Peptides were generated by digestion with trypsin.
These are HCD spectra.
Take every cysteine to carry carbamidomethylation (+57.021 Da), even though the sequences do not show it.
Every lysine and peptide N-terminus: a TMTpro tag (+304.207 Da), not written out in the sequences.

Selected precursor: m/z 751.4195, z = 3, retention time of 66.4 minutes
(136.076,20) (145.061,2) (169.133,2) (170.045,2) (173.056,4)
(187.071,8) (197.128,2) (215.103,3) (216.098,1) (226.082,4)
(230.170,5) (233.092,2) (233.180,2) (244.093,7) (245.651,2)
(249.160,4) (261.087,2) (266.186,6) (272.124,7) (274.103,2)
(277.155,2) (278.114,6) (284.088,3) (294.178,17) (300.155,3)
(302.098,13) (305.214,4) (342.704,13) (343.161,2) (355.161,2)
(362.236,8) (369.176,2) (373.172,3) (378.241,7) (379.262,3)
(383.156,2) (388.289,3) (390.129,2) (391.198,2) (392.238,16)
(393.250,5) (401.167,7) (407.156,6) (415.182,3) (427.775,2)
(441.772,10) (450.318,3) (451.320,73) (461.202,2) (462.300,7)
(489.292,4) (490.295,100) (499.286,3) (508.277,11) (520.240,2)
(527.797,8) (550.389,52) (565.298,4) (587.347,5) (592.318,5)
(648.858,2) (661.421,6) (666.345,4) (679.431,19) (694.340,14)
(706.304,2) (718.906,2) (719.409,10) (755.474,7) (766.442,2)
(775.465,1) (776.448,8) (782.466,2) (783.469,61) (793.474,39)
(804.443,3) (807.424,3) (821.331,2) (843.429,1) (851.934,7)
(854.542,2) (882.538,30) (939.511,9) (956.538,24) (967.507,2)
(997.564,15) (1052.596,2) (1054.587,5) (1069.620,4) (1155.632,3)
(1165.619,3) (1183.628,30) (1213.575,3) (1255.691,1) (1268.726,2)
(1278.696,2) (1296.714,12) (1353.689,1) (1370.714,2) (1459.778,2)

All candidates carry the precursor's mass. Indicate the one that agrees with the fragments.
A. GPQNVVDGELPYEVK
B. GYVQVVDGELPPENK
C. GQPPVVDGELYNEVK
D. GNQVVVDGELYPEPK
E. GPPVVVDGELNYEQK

C (GQPPVVDGELYNEVK). b and y ions matched to peaks: 6 for A, 2 for B, 18 for C, 2 for D and 2 for E.

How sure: 99%
Peak annotations: 136.076 is Y immonium | 145.061 is internal DG-CO | 169.133 is internal PV-CO | 173.056 is internal DG | 187.071 is internal GE | 197.128 is internal PV | 215.103 is internal VD | 216.098 is internal NE-CO | 226.082 is internal NE-H2O | 244.093 is internal NE | 249.160 is internal LY-CO | 272.124 is internal VDG | 277.155 is internal LY | 278.114 is internal YN | 284.088 is internal DGE-H2O | 300.155 is internal GEL | 302.098 is internal DGE | 305.214 is whole tag | 343.161 is internal NEV | 362.236 is b1 | 391.198 is internal LYN | 393.250 is internal PPVV | 401.167 is internal VDGE | 407.156 is internal YNE | 415.182 is internal DGEL | 451.320 is y1 | 462.300 is a2 | 490.295 is b2 | 508.277 is internal PPVVD | 520.240 is internal ELYN | 550.389 is y2 | 565.298 is internal PPVVDG | 587.347 is b3 | 661.421 is y3-H2O | 679.431 is y3 | 755.474 is a5 | 766.442 is b5-NH3 | 775.465 is y4-H2O | 776.448 is y4-NH3 | 783.469 is b5 | 793.474 is y4 | 854.542 is a6 | 882.538 is b6 | 939.511 is y5-NH3 | 956.538 is y5 | 997.564 is b7 | 1052.596 is y6-NH3 | 1054.587 is b8 | 1069.620 is y6 | 1155.632 is a9 | 1165.619 is b9-H2O | 1183.628 is b9 | 1255.691 is y8 | 1268.726 is a10 | 1278.696 is b10-H2O | 1296.714 is b10 | 1353.689 is y9-NH3 | 1370.714 is y9 | 1459.778 is b11